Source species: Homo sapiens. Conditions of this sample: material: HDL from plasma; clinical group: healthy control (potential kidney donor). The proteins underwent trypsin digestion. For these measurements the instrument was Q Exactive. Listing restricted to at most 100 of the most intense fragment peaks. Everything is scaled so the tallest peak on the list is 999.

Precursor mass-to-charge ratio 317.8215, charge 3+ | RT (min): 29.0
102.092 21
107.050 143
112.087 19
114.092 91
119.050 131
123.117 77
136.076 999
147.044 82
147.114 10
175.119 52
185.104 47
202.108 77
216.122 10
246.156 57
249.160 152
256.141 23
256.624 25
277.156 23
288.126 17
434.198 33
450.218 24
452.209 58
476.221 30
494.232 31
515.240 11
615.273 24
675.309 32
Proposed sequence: YLYEIAR with an aluminium ion in place of three protons (+23.958 Da) (unlocalised)
Estimated confidence: tentative, 55%
Could also be: something unlisted - tentative, 45%
Observed mass: 950.443 Da
Fragment annotation: 112.087 is Imm-R-NH3, 136.076 is Imm-Y, 175.119 is y1, 246.156 is y2, 249.160 is a2, 256.624 is y4^2, 277.156 is b2, 494.232 is y4-H2O, 675.309 is y5